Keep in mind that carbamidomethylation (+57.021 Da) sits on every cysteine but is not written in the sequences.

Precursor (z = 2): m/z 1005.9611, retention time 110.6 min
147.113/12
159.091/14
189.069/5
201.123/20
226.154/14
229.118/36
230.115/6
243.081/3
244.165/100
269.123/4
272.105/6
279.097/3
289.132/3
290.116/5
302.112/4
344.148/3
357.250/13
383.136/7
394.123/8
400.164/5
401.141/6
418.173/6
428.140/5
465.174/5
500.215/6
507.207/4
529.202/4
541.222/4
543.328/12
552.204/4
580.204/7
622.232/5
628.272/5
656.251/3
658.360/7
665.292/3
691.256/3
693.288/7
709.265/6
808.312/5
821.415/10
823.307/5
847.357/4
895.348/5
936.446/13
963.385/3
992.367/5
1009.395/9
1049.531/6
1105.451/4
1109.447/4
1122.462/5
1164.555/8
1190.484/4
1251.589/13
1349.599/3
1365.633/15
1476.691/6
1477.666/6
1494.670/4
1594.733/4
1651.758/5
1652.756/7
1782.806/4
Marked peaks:
y1	147.113
y2	244.165
y3	357.250
y4	543.328
y5	658.360
y6	821.415
y7	936.446
y8	1049.531
y9	1164.555
y10	1251.589
y11	1365.633
y13	1594.733
y14	1651.758
y15	1782.806
b2	229.118
b8	847.357
y2-H2O	226.154
b5-H2O	500.215
b6-H2O	628.272
a2	201.123
MG internal	189.069
TQ internal	230.115
MGT-H2O internal	272.105
DY internal	279.097
MGT internal	290.116
DW internal	302.112
DYD internal	394.123
MGTQ internal	418.173
YDW internal	465.174
DIDY internal	507.207
DYDW internal	580.204
imm. W	159.091
y14 13C	1652.756
Interpretation: VEMGTQNSDIDYDWIPK - firm
PTMs: none
Chemical formula: C88H131N21O31S
Monoisotopic mass: 2009.9041 Da
Precursor error: +1.8 ppm
Share of listed intensity explained: 73%
Bonds covered: 14 of 16
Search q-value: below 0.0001
Source protein: Translocon-associated protein subunit alpha (MEDL_60177, A0A8S3V1R7)
Position in protein: 230-246

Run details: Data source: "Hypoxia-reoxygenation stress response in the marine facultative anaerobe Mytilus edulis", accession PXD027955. Species sampled: Mytilus edulis. Experimental condition: material: digestive gland mitochondria; extract: phosphoprotein enrichment; treatment: hypoxia-reoxygenation (10 min anoxia, 15 min reoxygenation). Cleaved with trypsin. The data come from Q Exactive.